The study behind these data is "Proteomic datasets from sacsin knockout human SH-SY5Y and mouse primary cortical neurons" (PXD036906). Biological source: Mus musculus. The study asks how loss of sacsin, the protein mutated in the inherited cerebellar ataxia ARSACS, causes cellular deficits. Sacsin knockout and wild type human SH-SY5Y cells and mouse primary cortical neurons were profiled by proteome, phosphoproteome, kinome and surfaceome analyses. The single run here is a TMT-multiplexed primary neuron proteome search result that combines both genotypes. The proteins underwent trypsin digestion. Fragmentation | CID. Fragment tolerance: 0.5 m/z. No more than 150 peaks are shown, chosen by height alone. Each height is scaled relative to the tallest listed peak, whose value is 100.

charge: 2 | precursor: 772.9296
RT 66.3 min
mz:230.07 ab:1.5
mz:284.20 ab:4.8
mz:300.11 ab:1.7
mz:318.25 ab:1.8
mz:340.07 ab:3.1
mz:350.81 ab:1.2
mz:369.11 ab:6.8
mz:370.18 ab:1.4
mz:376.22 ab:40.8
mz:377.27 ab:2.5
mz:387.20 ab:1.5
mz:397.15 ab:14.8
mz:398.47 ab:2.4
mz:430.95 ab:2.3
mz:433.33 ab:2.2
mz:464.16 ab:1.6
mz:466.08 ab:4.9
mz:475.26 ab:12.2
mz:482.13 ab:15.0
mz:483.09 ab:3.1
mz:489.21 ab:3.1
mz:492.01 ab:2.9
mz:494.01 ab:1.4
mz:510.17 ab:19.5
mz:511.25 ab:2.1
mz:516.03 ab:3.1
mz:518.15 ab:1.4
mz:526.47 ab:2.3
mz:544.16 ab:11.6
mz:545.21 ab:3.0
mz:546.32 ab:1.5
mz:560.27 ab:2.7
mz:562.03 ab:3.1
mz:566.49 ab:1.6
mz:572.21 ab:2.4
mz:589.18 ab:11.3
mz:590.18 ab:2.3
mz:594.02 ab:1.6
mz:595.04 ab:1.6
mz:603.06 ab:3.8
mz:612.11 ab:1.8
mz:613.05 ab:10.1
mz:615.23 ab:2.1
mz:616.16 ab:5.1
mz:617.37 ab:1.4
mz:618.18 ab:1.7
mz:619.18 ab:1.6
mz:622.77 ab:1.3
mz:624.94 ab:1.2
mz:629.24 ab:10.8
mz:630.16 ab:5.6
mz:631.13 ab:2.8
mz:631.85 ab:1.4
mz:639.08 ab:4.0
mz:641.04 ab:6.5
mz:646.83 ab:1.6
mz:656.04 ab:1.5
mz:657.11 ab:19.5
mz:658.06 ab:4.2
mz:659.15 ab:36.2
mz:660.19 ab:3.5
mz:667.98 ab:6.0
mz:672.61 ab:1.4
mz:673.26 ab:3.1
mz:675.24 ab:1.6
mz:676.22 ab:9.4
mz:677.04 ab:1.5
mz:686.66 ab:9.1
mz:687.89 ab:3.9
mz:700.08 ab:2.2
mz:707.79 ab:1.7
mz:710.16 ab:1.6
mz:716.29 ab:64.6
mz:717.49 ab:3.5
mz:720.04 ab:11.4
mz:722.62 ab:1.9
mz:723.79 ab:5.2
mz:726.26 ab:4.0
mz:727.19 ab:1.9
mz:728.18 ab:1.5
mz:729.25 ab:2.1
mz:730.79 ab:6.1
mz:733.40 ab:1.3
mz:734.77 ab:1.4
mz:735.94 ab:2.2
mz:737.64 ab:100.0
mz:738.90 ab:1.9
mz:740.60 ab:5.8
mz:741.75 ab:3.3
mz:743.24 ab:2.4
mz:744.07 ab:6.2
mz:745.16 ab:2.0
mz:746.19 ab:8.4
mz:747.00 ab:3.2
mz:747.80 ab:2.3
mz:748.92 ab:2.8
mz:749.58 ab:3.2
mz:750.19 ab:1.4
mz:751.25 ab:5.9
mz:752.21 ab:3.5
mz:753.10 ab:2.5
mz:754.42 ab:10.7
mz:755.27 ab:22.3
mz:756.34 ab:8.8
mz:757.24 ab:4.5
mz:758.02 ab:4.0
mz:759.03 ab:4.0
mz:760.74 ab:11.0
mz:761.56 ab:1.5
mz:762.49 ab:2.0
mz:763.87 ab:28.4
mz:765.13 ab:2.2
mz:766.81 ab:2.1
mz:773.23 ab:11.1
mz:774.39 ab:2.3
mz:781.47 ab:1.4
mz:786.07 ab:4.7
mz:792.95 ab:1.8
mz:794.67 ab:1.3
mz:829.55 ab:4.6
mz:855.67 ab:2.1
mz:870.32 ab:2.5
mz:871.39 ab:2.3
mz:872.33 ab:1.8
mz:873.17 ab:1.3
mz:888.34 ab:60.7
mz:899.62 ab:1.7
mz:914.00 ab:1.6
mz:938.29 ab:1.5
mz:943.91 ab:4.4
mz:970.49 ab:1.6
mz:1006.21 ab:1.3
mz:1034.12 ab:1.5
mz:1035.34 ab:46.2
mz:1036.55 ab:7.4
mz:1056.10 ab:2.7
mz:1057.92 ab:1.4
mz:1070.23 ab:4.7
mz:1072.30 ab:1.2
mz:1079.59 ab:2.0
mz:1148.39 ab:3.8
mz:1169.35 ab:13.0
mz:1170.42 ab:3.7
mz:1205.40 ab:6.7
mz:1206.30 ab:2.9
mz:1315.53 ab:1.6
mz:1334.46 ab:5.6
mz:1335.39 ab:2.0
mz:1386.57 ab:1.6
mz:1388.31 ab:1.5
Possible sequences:
1. IPEGLFDPSNVK[TMT6plex] | high
Molecular formula: C68[13C]4H114N15[15N]O21; Precursor error: -0.2 ppm; Bonds covered: 10 of 11; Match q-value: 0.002; Measured neutral mass: 1543.845 Da
Ion assignments: {"376.22": "y(1)", "475.26": "y(2)", "589.18": "y(3)", "676.22": "y(4)", "888.34": "y(6)", "1035.34": "y(7)", "1148.39": "y(8)", "1205.40": "y(9)", "1334.46": "y(10)", "716.29": "y(11)^2", "340.07": "b(3)", "397.15": "b(4)", "510.17": "b(5)", "657.11": "b(6)", "1070.23": "b(10)", "1169.35": "b(11)", "572.21": "y(3)-NH3", "755.27": "y(5)-H2O", "870.32": "y(6)-H2O", "492.01": "b(5)-H2O", "639.08": "b(6)-H2O", "369.11": "a(4)", "482.13": "a(5)", "629.24": "a(6)", "659.15": "y(4)-NH3 or y(10)-H2O^2", "763.87": "p-H2O^2", "377.27": "y(1)+i", "511.25": "b(5)+i", "590.18": "y(3)+i", "658.06": "b(6)+i", "677.04": "y(4)+i", "756.34": "y(5)-H2O+i", "1170.42": "b(11)+i", "1206.30": "y(9)+i", "1335.39": "y(10)+i"}